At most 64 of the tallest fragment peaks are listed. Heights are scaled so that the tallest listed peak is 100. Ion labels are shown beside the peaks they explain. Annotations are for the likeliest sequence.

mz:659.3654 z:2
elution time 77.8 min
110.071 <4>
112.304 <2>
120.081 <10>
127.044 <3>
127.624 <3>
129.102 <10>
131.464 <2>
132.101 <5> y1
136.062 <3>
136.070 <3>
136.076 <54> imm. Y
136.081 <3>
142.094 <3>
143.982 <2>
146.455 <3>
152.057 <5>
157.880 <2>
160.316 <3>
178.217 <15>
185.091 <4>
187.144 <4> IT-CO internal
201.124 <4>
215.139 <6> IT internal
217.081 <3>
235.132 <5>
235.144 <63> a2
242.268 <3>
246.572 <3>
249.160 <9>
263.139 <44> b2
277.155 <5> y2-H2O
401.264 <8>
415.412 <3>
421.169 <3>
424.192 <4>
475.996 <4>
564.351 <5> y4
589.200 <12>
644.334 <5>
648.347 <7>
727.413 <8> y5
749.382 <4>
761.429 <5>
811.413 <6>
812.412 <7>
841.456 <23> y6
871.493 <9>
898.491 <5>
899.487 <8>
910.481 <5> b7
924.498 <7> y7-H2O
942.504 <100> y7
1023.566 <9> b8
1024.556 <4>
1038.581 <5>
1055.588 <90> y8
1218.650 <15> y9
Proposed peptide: VYITNYRLYL
Confidence: 0.99
Mods: none | Cleavages seen: 9 of 9 | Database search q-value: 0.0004 | Source protein: Myotubularin (MTM1, Q13496) | Protein positions: 63-72 | Observed mass: 1316.716 Da

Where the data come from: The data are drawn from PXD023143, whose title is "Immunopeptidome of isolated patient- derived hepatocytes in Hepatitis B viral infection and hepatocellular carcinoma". Sample from Homo sapiens. Sample details: extract: HLA-I bound peptides (immunoprecipitation). Enzyme field: none; sample not digested. The spectra come from Orbitrap Fusion Lumos, and fragmentation was by HCD.